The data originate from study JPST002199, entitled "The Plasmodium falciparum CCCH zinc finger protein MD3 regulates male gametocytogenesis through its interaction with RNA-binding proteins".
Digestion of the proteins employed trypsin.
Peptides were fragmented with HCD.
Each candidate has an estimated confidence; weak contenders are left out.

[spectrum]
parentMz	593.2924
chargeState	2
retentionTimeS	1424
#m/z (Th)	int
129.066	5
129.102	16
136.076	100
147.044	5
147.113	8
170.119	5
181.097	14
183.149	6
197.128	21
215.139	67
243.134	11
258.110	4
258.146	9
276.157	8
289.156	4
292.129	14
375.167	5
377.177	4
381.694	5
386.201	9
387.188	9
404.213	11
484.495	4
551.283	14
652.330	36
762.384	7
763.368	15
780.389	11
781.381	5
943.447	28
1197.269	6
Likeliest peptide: EIYQTFQEK (confidence 0.99)
Mods: none
Chemical formula: C54H80N12O18
Calculated monoisotopic mass: 1184.5714 Da
Mass error: -0.9 ppm
Intensity explained: 82%
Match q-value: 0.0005
Stretches of unproven order: E1-I2
Fragment ions:
147.113	y1
276.157	y2
404.213	y3
551.283	y4
652.330	y5
780.389	y6
943.447	y7
243.134	b2
129.102	y1-18
258.146	y2-18
386.201	y3-18
387.188	y3-17
762.384	y6-18
763.368	y6-17
381.694	y6-18^2
215.139	a2
258.110	int. QE
292.129	int. YQ
136.076	imm Y